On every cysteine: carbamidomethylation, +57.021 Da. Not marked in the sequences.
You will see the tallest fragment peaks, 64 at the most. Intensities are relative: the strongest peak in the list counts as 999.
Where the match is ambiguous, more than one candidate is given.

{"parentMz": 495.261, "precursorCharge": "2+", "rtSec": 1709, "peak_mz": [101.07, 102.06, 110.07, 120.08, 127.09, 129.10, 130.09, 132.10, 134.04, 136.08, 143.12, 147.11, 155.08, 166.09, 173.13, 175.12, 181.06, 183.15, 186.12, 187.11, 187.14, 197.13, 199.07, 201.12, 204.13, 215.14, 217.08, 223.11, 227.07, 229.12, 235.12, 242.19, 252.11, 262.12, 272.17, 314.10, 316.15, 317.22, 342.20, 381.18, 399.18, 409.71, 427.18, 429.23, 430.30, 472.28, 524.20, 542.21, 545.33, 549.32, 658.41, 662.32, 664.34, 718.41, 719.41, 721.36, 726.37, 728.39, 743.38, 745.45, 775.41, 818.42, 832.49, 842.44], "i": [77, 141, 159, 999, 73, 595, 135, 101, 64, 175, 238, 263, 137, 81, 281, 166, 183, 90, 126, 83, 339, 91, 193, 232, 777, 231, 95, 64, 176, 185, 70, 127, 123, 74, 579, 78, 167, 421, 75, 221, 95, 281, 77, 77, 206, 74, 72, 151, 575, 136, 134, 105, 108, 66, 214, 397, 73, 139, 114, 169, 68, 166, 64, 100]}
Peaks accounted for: a1 102.06 | y1-H2O 129.10 | y1-NH3 130.09 | y1 147.11 | y2-H2O 186.12 | y2-NH3 187.11 | y2 204.13 | b2-H2O 227.07 | b3-H2O 314.10 | int(DSL) 316.15 | y3 317.22 | int(LDL) 342.20 | b4-H2O 427.18 | int(SLDL) 429.23 | y4 430.30 | b5-H2O 542.21 | y5 545.33 | y6 658.41 | y7 745.45
Possible sequences:
#1 EDSLDLLGK (prob. 99%)
Molecular formula: C42H72N10O17 | Intensity explained: 36% | Cleavages seen: 7 of 8 | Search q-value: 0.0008 | Termini: one end was not made by the enzyme

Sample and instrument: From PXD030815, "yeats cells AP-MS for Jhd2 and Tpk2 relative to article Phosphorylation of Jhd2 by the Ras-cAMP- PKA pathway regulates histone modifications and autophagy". organism=Saccharomyces cerevisiae. Conditions of this sample: material: affinity-purified protein complexes from cell lysate; medium: YPD rich medium; time: grown to OD600 1.0; extract: anti-FLAG or IgG bead affinity purification, on-bead trypsin digest. The digest was prepared with trypsin. The instrument in this experiment was Q Exactive HF; ions were fragmented by HCD.